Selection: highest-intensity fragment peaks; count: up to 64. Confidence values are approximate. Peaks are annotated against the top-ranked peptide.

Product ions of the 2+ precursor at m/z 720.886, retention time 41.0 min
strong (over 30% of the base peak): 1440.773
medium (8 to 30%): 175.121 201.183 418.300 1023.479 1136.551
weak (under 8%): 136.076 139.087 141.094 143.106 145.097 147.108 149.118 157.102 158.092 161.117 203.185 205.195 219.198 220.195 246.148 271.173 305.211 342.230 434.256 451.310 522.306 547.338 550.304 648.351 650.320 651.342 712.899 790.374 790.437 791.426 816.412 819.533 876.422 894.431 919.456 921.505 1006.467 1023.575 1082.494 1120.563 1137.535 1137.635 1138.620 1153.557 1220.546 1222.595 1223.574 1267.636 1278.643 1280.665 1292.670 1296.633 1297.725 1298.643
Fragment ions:
y1 +R 175.121
y4 +YAL 522.306
y5 +E 651.342
y7 +QD 894.431
y8 +E 1023.479
b1 +[iTRAQ8plex]-L 418.300
b2 +E 547.338
b4 +QD 790.437
b5 +E 919.456
b7 +YA 1153.557
y1-NH3 158.092
y2-NH3 271.173
y7-H2O 876.422
y8-NH3 1006.467
b7-NH3 1136.551
prec 1440.773
imm Y 136.076
tag ion 305.211
Candidates, best first:
* [iTRAQ8plex]-LEQDEYALR [99%]
Formula: C56[13C]7H101N16[15N]O21
Theoretical neutral mass: 1439.7563 Da
Matched intensity: 65%
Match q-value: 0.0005
Observed mass: 1439.757 Da

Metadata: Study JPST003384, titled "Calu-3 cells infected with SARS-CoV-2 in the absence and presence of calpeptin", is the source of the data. The sample originates from Homo sapiens. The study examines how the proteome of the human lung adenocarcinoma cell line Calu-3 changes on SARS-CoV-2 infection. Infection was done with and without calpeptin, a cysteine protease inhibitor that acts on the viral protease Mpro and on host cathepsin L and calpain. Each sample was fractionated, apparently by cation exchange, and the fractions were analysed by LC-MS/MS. Experimental condition: strain: Calu-3; material: cells. Proteins were subjected to digestion with trypsin. What were the spectra measured on? TripleTOF 5600.